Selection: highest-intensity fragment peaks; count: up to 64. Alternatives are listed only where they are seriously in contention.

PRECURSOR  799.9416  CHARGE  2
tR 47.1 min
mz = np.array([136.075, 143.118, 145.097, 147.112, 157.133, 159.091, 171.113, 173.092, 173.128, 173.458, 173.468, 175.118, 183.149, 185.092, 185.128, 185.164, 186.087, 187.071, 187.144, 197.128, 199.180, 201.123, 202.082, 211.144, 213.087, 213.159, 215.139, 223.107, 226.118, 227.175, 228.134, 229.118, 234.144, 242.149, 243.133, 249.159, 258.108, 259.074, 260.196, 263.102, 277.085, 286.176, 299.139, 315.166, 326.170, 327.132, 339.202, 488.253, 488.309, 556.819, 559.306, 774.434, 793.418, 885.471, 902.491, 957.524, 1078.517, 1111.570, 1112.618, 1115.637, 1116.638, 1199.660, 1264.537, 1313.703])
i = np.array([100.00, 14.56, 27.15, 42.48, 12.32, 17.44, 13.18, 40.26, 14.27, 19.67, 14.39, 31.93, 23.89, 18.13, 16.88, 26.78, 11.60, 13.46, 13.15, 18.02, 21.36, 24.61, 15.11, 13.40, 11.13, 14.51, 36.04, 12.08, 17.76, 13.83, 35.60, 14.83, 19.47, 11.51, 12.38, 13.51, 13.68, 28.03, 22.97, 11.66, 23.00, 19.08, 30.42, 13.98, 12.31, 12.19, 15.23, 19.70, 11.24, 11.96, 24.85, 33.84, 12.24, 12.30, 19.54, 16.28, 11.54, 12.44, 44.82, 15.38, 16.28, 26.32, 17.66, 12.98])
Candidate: TAINSPIQGSAADIIK
Est. probability: 99%
PTMs: none
Chemical formula: C69H119N19O24
Share of listed intensity explained: 29%
Precursor neutral mass: 1597.869 Da
Assigned peaks:
- y1, 147.112
- y2, 260.196
- y4, 488.309
- y8, 774.434
- y9, 902.491
- y11, 1112.618
- y11^2, 556.819
- y12, 1199.660
- y13, 1313.703
- b2, 173.092
- b3, 286.176
- b12, 1111.570
- y9-NH3, 885.471
- a2, 145.097
- int AAD, 258.108
- int INS, 315.166
- int PIQ, 339.202

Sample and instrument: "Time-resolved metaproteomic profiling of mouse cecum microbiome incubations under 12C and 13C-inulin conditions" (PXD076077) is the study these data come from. Protein cleavage by trypsin. Spectra were acquired by HCD fragmentation; the instrument was Orbitrap Fusion.